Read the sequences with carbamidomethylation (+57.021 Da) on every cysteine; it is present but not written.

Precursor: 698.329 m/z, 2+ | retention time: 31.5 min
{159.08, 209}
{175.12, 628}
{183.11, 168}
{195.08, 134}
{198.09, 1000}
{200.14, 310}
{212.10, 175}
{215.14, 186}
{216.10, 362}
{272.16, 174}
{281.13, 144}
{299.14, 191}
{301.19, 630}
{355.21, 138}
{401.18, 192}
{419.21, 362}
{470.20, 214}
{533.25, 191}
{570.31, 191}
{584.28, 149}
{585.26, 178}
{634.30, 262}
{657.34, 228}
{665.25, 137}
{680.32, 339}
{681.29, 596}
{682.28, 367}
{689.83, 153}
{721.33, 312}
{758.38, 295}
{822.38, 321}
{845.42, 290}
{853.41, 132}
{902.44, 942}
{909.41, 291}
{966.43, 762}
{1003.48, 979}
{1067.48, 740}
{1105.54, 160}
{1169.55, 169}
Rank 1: ASGLTGSTSTNPM(ox)R (confidence 0.99)
Modifications: oxidation on M13
Share of listed intensity explained: 67%
Bond coverage: 11 of 13
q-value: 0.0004
Organism: Bombyx mori
Measured neutral mass: 1394.643 Da
Stretches of unproven order: A1-S2, P12-M13
Marked peaks: 198.09 [b3-18] | 1003.48 [y10-64] | 902.44 [y9-64] | 966.43 [y9] | 1067.48 [y10] | 175.12 [y1] | 419.21 [y3] | 216.10 [b3] | 822.38 [y7] | 721.33 [y6] | 758.38 [y7-64] | 909.41 [y8] | 845.42 [y8-64] | 634.30 [y5] | 657.34 [y6-64] | 159.08 [b2] | 533.25 [y4] | 215.14 [internal LT] | 212.10 [internal NP] | 272.16 [internal GLT] | 689.83 [parent-17^2+] | 355.21 [y3-64]

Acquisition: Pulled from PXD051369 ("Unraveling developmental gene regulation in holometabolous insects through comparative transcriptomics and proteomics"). In terms of species, the sample is from Bombyx mori. Experimental condition: material: whole animal; time: pupa, day 3 post-pupation; stage: pupa. The digestion used trypsin. Spectra were acquired by HCD fragmentation; the instrument was Orbitrap Exploris 480.